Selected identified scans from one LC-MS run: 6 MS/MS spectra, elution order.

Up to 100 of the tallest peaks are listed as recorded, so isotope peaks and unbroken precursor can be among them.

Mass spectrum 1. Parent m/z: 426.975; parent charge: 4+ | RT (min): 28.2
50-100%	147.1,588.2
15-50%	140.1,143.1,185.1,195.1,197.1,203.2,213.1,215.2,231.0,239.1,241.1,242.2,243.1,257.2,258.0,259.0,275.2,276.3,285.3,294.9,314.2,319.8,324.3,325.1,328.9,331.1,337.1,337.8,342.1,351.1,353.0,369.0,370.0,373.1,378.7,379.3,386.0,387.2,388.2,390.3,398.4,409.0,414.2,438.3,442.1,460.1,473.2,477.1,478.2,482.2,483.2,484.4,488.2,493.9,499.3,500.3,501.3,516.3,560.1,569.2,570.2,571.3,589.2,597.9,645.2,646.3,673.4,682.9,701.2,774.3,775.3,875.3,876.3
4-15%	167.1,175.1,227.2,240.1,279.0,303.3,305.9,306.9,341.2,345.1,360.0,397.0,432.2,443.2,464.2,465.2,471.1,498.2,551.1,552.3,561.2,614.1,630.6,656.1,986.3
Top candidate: SSREQIETEEQIKK - 99%
Assigned peaks:
147.1  y1
275.2  y2
388.2  y3
516.3  y4
645.2  y5
774.3  y6
875.3  y7
438.3  y7²⁺
175.1  b2
331.1  b3
460.1  b4
231.0  b4²⁺
588.2  b5
701.2  b6
589.2  b5+i
646.3  y5+i
775.3  y6+i

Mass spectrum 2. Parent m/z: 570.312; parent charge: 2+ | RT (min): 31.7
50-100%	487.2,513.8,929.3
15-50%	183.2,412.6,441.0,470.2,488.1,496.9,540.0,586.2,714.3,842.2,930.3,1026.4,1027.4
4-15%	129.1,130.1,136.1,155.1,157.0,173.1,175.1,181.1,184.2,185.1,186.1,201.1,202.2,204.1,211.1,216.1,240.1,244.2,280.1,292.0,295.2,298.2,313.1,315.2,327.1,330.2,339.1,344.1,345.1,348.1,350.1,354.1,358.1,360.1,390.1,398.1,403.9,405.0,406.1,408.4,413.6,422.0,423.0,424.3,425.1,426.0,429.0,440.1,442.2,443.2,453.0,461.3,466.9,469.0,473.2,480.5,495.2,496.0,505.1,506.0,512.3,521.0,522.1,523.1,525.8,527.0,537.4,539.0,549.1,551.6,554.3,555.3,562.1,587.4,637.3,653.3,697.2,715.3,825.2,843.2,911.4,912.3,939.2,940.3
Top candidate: IPSQQVPSQR - 99%
Assigned peaks:
175.1  y1
390.1  y3
487.2  y4
586.2  y5
714.3  y6
842.2  y7
929.3  y8
1026.4  y9
513.8  y9²⁺
211.1  b2
298.2  b3
426.0  b4
554.3  b5
653.3  b6
157.0  y1-H2O
697.2  y6-NH3
825.2  y7-NH3
911.4  y8-H2O
912.3  y8-NH3
280.1  b3-H2O
398.1  a4
488.1  y4+i
587.4  y5+i
715.3  y6+i
843.2  y7+i
930.3  y8+i
1027.4  y9+i

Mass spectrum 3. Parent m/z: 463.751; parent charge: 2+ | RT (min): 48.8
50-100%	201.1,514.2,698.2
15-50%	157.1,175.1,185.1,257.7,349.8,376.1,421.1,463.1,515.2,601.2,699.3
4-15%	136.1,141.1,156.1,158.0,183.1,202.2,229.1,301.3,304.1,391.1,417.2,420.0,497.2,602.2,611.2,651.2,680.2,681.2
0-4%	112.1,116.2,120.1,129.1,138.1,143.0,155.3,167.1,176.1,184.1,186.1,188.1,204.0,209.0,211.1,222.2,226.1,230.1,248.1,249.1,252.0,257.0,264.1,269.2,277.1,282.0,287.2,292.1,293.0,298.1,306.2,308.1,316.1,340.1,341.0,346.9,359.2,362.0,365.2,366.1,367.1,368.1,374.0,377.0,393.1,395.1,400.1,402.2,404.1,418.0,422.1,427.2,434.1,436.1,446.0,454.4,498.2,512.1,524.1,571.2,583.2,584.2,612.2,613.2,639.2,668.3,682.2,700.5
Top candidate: DLPSPIER - 95%
Assigned peaks:
175.1  y1
304.1  y2
417.2  y3
514.2  y4
257.7  y4²⁺
601.2  y5
698.2  y6
349.8  y6²⁺
229.1  b2
157.1  y1-H2O
497.2  y4-NH3
211.1  b2-H2O
395.1  b4-H2O
201.1  a2
418.0  y3+i
498.2  y4-NH3+i
515.2  y4+i
602.2  y5+i
699.3  y6+i

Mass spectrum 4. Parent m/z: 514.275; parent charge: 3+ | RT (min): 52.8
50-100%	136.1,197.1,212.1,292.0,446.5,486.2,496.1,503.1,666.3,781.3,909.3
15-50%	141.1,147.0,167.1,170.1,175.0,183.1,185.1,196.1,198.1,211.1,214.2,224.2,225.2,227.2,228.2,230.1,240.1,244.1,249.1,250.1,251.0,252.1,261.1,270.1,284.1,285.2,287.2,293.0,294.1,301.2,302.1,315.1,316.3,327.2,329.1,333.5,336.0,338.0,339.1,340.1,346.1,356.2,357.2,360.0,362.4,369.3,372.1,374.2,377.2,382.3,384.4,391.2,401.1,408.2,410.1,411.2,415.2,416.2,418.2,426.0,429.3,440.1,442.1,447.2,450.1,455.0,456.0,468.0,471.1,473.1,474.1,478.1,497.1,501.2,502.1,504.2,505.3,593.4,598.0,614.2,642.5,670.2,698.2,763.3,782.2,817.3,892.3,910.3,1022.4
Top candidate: QLNYLQDYSLRK - 98%
Assigned peaks:
147.0  y1
503.1  y4
252.1  y4²⁺
666.3  y5
781.3  y6
391.2  y6²⁺
909.3  y7
1022.4  y8
593.4  y9²⁺
356.2  b3
136.1  imm Y
504.2  y4+i
782.2  y6+i
910.3  y7+i

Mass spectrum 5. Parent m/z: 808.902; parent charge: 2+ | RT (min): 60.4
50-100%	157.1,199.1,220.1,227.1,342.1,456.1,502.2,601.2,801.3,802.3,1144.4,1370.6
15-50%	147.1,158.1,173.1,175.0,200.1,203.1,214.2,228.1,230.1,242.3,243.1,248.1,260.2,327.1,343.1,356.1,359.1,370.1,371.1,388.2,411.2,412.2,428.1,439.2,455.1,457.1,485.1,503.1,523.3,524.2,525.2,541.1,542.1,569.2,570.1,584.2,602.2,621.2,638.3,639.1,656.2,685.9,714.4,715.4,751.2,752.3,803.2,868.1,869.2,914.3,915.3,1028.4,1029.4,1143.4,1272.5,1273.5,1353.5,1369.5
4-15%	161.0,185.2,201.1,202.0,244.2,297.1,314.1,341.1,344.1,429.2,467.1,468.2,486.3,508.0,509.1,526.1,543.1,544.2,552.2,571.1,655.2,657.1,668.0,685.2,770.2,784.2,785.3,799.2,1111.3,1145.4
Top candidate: C(cam)SPEDNISIVNQLK - 99%
Assigned peaks:
147.1  y1
260.2  y2
388.2  y3
502.2  y4
601.2  y5
714.4  y6
801.3  y7
914.3  y8
1028.4  y9
1143.4  y10
1272.5  y11
1369.5  y12
248.1  b2
370.1  y3-H2O
485.1  y4-NH3
584.2  y5-NH3
230.1  b2-H2O
327.1  b3-H2O
456.1  b4-H2O
220.1  a2
685.2  b6-H2O or y12²⁺
503.1  y4+i
715.4  y6+i

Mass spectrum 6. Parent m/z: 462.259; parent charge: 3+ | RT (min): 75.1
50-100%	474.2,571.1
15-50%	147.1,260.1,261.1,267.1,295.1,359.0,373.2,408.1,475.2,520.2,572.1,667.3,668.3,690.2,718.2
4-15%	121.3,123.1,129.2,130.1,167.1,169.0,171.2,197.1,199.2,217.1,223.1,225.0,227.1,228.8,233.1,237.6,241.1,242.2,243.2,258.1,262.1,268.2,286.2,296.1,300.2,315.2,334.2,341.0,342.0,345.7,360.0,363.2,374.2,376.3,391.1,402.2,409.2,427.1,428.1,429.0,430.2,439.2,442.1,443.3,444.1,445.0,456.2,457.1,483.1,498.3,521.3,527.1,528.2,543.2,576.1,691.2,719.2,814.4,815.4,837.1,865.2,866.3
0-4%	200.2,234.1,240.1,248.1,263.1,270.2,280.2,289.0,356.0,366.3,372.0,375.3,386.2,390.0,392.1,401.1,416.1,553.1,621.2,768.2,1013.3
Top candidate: TRTDPFFFLIK - 99%
Assigned peaks:
147.1  y1
260.1  y2
373.2  y3
520.2  y4
667.3  y5
334.2  y5²⁺
814.4  y6
408.1  y6²⁺
258.1  b2
359.0  b3
474.2  b4
237.6  b4²⁺
571.1  b5
286.2  b5²⁺
718.2  b6
865.2  b7
240.1  b2-H2O
341.0  b3-H2O
553.1  b5-H2O
360.0  b3+i
475.2  b4+i
521.3  y4+i
572.1  b5+i
668.3  y5+i
719.2  b6+i
866.3  b7+i

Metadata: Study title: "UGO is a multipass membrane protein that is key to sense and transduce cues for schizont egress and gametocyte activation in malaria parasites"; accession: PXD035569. Species of origin: Plasmodium berghei ANKA. Sample conditions: strain: ANKA; material: purified gametocytes; extract: co-immunoprecipitation, on-bead trypsin digest. The protease used was trypsin. Instrument | Orbitrap Fusion Lumos. Expect fragment mass errors of up to 0.5 m/z.